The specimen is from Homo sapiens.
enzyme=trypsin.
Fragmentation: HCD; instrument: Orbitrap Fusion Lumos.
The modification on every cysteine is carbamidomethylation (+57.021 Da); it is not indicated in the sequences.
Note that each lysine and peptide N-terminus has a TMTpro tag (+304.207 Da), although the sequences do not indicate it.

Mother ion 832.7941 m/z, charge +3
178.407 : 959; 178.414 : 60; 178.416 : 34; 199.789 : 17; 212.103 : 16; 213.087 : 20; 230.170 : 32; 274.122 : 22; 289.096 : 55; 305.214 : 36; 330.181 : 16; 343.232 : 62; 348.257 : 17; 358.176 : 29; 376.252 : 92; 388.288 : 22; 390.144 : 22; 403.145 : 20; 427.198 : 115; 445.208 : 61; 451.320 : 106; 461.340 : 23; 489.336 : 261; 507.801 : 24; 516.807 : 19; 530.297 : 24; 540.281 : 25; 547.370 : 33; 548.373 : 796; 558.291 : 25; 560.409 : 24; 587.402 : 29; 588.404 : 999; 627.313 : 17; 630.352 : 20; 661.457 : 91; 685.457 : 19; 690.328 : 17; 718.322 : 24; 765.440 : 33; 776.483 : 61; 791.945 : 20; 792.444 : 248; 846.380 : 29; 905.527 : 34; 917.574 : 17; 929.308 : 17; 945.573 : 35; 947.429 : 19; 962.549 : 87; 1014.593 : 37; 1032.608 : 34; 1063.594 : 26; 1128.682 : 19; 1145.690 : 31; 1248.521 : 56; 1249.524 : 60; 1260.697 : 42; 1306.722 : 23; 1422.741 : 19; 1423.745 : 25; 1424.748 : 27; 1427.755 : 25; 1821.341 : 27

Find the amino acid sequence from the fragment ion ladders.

The uncharged mass of the precursor at m/z 832.7941 (3+) is 2495.360 Da.

Reading from the C-terminal end, the y series starts at water plus a proton (19.018):
y1 451.320: +432.302 = K(+304.21)
y2 548.373: +97.053 = P
y3 661.457: +113.084 = L/I
y4 776.483: +115.026 = D
y5 905.527: +129.044 = E
y6 962.549: +57.022 = G
y7 1063.594: +101.045 = T
From the final y ion to the whole peptide (MH+): 1432.77 = residues left unassigned

b-ion series, N-terminus onward, starting at 1.007 (a proton):
b1 376.252: +375.245 = A with the terminal +304.21
b2 489.336: +113.084 = L/I
b3 588.404: +99.068 = V
b4 685.457: +97.053 = P
b6 945.573: +260.116 = a gap that could be L/I + M(+15.99), or P + Y
b7 1032.608: +87.035 = S
b8 1145.690: +113.082 = L/I

Across the two ladders, b 1145.690 to the complement of y 1063.594: 288.09 = a gap that could be C(+57.02) + Q

From these steps alone: ALVP(260.116 Da)SL(288.09 Da)TGEDLPK. L is written for L/I.

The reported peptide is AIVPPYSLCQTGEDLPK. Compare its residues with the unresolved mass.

Gap 260.116 -> PY (260.116)
Gap 288.09 -> C(+57.02)Q (288.089)
Whole peptide: calculated 2495.359 Da, measured 2495.360.

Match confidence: 0.99
Ions assigned:
274.122	LC internal
289.096	CQ internal
305.214	cleaved tag
348.257	a1
358.176	PPY internal
376.252	b1
390.144	CQT internal
403.145	TGED internal
445.208	PPYS internal
451.320	y1
461.340	a2
489.336	b2
548.373	y2
558.291	PPYSL internal
560.409	a3
588.404	b3
661.457	y3
685.457	b4
718.322	PPYSLC internal
776.483	y4
905.527	y5
917.574	a6
945.573	b6
962.549	y6
1014.593	b7-H2O
1032.608	b7
1063.594	y7
1145.690	b8